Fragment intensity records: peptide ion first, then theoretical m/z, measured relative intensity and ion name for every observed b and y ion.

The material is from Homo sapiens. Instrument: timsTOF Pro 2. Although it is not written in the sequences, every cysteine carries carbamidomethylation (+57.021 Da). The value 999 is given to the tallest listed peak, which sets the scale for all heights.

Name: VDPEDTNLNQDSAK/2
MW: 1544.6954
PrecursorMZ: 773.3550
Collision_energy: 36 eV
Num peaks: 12
218.1499 444 y2
441.1980 837 b4
548.2675 700 y5
556.2249 734 b5
657.2726 350 b6
662.3104 649 y6
775.3945 239 y7
884.3996 555 b8
889.4374 675 y8
990.4850 512 y9
1105.5120 999 y10
1234.5546 427 y11

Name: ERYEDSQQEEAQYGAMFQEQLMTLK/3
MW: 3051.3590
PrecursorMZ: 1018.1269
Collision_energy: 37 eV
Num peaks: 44
260.1969 948 y2
286.1510 220 b2
361.2445 474 y3
492.2850 567 y4
495.7681 999 y8²⁺
518.7202 787 b8²⁺
569.3022 643 y9²⁺
578.2569 440 b4
583.2415 796 b9²⁺
605.3691 593 y5
634.8225 415 y10²⁺
647.7628 787 b10²⁺
683.2813 610 b11²⁺
693.2839 169 b5
698.8518 584 y12²⁺
733.4277 178 y6
747.3106 643 b12²⁺
780.3159 483 b6
780.3835 500 y13²⁺
828.8423 542 b13²⁺
844.4128 635 y14²⁺
857.3530 643 b14²⁺
862.4703 787 y7
892.8715 754 b15²⁺
908.3745 372 b7
958.3918 669 b16²⁺
990.5289 322 y8
1031.9260 601 b17²⁺
1073.0032 517 y18²⁺
1095.9553 694 b18²⁺
1137.5973 855 y9
1160.4766 500 b19²⁺
1165.4756 203 b9
1224.5059 533 b20²⁺
1268.6377 432 y10
1281.0479 711 b21²⁺
1294.5182 432 b10
1339.6748 330 y11
1346.5681 466 b22²⁺
1365.5553 381 b11
1396.6963 254 y12
1397.0920 559 b23²⁺
1493.6139 203 b12
1559.7596 169 y13

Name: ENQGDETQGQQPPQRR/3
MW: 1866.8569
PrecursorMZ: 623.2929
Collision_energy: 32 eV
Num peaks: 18
244.0928 261 b2
327.1957 320 y5²⁺
372.1514 117 b3
455.2543 276 y7²⁺
483.7650 608 y8²⁺
547.7943 933 y9²⁺
556.3314 103 y4
598.3182 501 y10²⁺
653.3842 149 y5
662.8395 293 y11²⁺
720.3529 366 y12²⁺
748.8636 999 y13²⁺
774.2900 85 b7
781.4427 112 y6
812.8929 359 y14²⁺
869.9144 286 y15²⁺
902.3486 24 b8
1094.5814 200 y9

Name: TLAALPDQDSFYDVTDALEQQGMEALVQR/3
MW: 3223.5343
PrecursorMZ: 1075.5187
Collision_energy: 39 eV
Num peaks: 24
303.1775 999 y2
357.2133 529 b4
402.2459 271 y3
470.2973 364 b5
515.3300 60 y4
516.2687 397 y9²⁺
586.3671 60 y5
644.8193 463 y11²⁺
715.4097 377 y6
794.3934 542 y14²⁺
810.4356 344 b8
846.4502 337 y7
903.4717 688 y8
925.4625 324 b9
951.9649 503 y17²⁺
1031.5303 139 y9
1033.4966 443 y18²⁺
1159.5630 298 b11
1159.5889 66 y10
1288.6315 503 y11
1322.6263 225 b12
1378.1294 298 y24²⁺
1437.6532 311 b13
1587.7795 291 y14

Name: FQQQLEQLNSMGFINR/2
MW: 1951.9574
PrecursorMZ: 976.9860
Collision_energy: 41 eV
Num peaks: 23
276.1343 839 b2
289.1619 615 y2
402.2459 803 y3
404.1928 747 b3
532.2514 999 b4
549.3143 286 y4
606.3358 615 y5
645.3355 133 b5
737.3763 342 y6
774.3781 531 b6
824.4083 755 y7
902.4366 370 b7
938.4512 419 y8
1015.5208 496 b8
1051.5353 70 y9
1129.5636 391 b9
1179.5939 70 y10
1216.5957 224 b10
1308.6365 545 y11
1347.6361 189 b11
1421.7206 314 y12
1549.7792 272 y13
1551.7261 272 b13

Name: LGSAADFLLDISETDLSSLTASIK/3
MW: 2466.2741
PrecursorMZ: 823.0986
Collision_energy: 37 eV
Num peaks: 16
347.2289 295 y3
519.3137 628 y5
568.3139 922 y11²⁺
632.3978 640 y6
662.3144 512 b7
719.4298 410 y7
806.4618 563 y8
888.4825 884 b9
1003.5095 602 b10
1034.5385 589 y19²⁺
1034.5729 884 y10
1105.5756 474 y21²⁺
1116.5935 781 b11
1135.6205 807 y11
1264.6631 269 y12
1351.6951 999 y13

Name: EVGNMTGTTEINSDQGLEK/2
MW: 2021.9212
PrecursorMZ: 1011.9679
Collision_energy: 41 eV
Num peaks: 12
276.1554 842 y2
389.2395 426 y3
531.2231 999 b5
632.2708 361 b6
689.3464 481 y6
790.3400 490 b8
890.4214 592 y8
1003.5055 555 y9
1020.4302 684 b10
1132.5481 250 y10
1334.5892 638 b13
1492.7125 509 y14

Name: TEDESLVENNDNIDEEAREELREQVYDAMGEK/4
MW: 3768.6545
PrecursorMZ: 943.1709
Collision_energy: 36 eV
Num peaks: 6
475.1671 679 b4
535.2545 999 y5
562.1991 291 b5
675.2832 854 b6
774.3516 504 b7
903.3942 475 b8

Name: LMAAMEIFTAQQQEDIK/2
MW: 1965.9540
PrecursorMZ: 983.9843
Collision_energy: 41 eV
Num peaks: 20
245.1318 554 b2
375.2238 206 y3
387.2061 608 b4
518.2465 543 b5
632.3250 652 y5
647.2891 576 b6
760.3732 608 b7
760.3835 521 y6
888.4421 337 y7
907.4416 695 b8
959.4792 271 y8
1008.4893 640 b9
1060.5270 727 y9
1079.5264 999 b10
1207.5850 662 b11
1207.5953 445 y10
1320.6794 228 y11
1449.7220 109 y12
1463.7021 500 b13
1580.7625 98 y13

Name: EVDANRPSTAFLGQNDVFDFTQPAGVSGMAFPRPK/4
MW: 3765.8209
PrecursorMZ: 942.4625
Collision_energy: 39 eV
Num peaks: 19
358.2161 999 y6²⁺
415.1823 562 b4
529.2253 416 b5
644.3879 354 y5
657.8530 708 y13²⁺
721.8823 864 y14²⁺
845.9403 905 y16²⁺
858.4028 812 b16²⁺
903.4538 801 y17²⁺
970.4589 531 b9
976.9880 687 y18²⁺
990.5189 635 y9
1026.5222 843 y19²⁺
1084.0356 749 y20²⁺
1141.0571 645 y21²⁺
1227.0720 395 b22²⁺
1233.5972 572 y23²⁺
1301.6484 458 b12
1314.6987 645 y13

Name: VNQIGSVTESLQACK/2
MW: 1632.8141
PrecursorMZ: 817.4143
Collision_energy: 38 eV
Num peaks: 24
214.1186 117 b2
307.1435 129 y2
342.1772 999 b3
378.1806 265 y3
455.2613 223 b4
506.2391 214 y4
512.2827 83 b5
599.3148 105 b6
619.3232 155 y5
698.3832 66 b7
706.3552 223 y6
799.4308 60 b8
835.3978 165 y7
928.4734 22 b9
936.4455 555 y8
1015.5055 24 b10
1035.5139 123 y9
1122.5459 148 y10
1128.5895 26 b11
1179.5674 795 y11
1256.6481 27 b12
1292.6515 164 y12
1327.6852 12 b13
1420.7101 36 y13